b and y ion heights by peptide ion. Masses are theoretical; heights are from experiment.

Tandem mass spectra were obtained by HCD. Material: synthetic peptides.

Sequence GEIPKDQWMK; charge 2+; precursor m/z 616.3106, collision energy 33
147.11 15 y1
187.07 37 b2
278.15 10 y2
300.16 9 b3
384.70 1 b7²⁺
397.21 1 b4
418.21 4 y6²⁺
464.23 7 y3
466.74 100 y7²⁺
477.74 1 b8²⁺
523.28 14 y8²⁺
587.80 1 y9²⁺
592.29 9 y4
640.33 3 b6
707.32 23 y5
768.39 7 b7
835.41 15 y6
932.47 100 y7
954.47 5 b8
1045.55 5 y8
1085.51 2 b9

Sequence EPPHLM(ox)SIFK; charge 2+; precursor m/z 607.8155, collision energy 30
147.11 80 y1
227.10 21 b2
294.18 63 y2
407.27 5 y3
446.24 20 y7²⁺
461.23 4 b8²⁺
494.30 17 y4
494.77 96 y8²⁺
543.29 100 y9²⁺
641.33 25 y5
754.42 40 y6
891.48 31 y7
988.53 81 y8
1068.52 4 b9

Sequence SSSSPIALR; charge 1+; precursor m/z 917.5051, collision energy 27
175.12 100 y1
446.19 20 b5
559.27 20 b6
569.38 17 y5
630.31 22 b7

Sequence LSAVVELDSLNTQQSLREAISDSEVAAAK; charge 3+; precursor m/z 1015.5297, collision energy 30
147.11 11 y1
201.12 17 b2
218.15 16 y2
272.16 46 b3
289.19 18 y3
360.22 18 y4
371.23 61 b4
459.29 5 y5
470.30 17 b5
599.34 17 b6
673.85 7 y13²⁺
675.37 19 y7
712.42 4 b7
773.91 9 y15²⁺
790.39 6 y8
827.45 5 b8
837.94 8 y16²⁺
877.43 19 y9
901.97 11 y17²⁺
952.49 21 y18²⁺
1009.51 46 y19²⁺
1066.05 19 y20²⁺
1109.57 52 y21²⁺
1167.08 76 y22²⁺
1190.59 7 y12
1223.62 57 y23²⁺
1288.15 100 y24²⁺
1337.68 82 y25²⁺
1387.21 11 y26²⁺

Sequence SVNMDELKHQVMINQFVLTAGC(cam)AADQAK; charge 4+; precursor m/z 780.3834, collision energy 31
147.11 12 y1
187.11 15 b2
218.15 7 y2
301.15 12 b3
302.16 1 y6²⁺
346.21 9 y3
382.17 7 y7²⁺
410.68 2 y8²⁺
432.19 2 b4
446.20 3 y9²⁺
461.24 16 y4
496.73 7 y10²⁺
532.27 22 y5
547.27 7 b14³⁺
553.27 14 y11²⁺
589.96 15 b15³⁺
591.78 3 b10²⁺
603.31 23 y6
638.98 4 b16³⁺
641.32 4 b11²⁺
706.84 7 b12²⁺
740.37 3 y14²⁺
743.38 7 b19³⁺
763.34 28 y7
777.40 4 y21³⁺
820.36 100 y8
839.41 3 b22³⁺
884.43 78 b15²⁺
891.40 43 y9
896.45 4 y24³⁺
957.96 43 b16²⁺
992.45 41 y10
1007.50 24 b17²⁺
1064.04 5 b18²⁺
1105.53 31 y11
1204.60 7 y12
1281.63 4 b11

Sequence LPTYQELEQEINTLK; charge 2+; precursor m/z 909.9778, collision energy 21
147.11 26 y1
211.14 16 b2
260.20 16 y2
312.19 21 b3
361.24 22 y3
475.29 42 y4
588.37 23 y5
603.31 33 b5
717.41 24 y6
732.36 32 b6
804.91 25 y13²⁺
845.47 55 y7
853.44 100 y14²⁺
974.52 68 y8
1087.60 44 y9
1102.54 16 b9
1216.64 48 y10
1231.58 18 b10
1344.67 59 b11
1344.70 59 y11
1458.71 11 b12
1507.76 19 y12
1559.76 6 b13
1608.81 19 y13
1672.84 8 b14